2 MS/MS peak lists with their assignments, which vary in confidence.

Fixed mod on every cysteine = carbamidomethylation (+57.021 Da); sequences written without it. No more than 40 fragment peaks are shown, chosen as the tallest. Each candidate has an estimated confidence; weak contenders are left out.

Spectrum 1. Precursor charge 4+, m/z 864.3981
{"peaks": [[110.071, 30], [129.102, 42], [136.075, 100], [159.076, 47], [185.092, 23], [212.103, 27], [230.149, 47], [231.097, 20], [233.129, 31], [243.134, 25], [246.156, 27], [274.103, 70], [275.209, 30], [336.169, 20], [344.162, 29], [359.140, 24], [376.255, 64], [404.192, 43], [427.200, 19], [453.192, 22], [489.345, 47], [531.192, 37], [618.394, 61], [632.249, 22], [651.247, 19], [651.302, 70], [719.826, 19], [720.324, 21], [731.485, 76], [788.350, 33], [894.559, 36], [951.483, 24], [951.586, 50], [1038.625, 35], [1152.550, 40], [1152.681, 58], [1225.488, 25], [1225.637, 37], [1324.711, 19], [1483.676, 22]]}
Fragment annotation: 275.209 y_2 +KK; 376.255 y_3 +T; 489.345 y_4 +I; 618.394 y_5 +E; 159.076 b_2 +TG; 274.103 b_3 +D; 129.102 y_1-H2O; 336.169 int(PTH); 359.140 int(PNM[Oxidation]); 110.071 imm. H; 136.075 imm. Y
Assignment: TGDPNM[Oxidation]GDSAVPTHWEPYTTENSGYLEITKK, 0.60
Neutral mass: 3453.563 Da

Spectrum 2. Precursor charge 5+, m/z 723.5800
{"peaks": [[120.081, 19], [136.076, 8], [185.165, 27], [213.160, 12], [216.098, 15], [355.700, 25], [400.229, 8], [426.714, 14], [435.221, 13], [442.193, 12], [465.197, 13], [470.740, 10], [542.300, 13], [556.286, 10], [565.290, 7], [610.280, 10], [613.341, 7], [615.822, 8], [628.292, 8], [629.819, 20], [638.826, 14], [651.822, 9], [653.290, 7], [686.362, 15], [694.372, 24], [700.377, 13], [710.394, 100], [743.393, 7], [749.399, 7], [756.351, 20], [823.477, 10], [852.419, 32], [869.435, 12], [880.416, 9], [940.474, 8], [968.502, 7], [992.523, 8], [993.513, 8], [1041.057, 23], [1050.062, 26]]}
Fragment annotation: 400.229 y_3 +PQR; 542.300 y_5 +AA; 613.341 y_6 +A; 710.394 y_7 +P; 355.700 y_7++; 823.477 y_8 +I; 1050.062 y_21++; 700.377 y_21+++; 749.399 y_22+++ +F; 213.160 b_2 +VI; 968.502 b_9; 992.523 y_20-H2O++; 1041.057 y_21-H2O++; 185.165 a_2; 216.098 int(SQ); 442.193 int(PSQE); 628.292 int(PSQESV); 120.081 imm. F
Assignment: VIPSQESVQLASQ[Deamidated]FPGAITLTHSGGHFIPAAAPQR, 0.60; or VIPSQESVQLASQFPGAITLTHSGGHFIPAAAPQR isolated at M+1, 0.15; or VIPSQESVQ[Deamidated]LASQFPGAITLTHSGGHFIPAAAPQR, 0.05; or VIPSQ[Deamidated]ESVQLASQFPGAITLTHSGGHFIPAAAPQR, 0.05
Neutral mass: 3612.864 Da

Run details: The sample was prepared from Homo sapiens. Enzyme used for proteolysis: trypsin. The fragments were produced by HCD.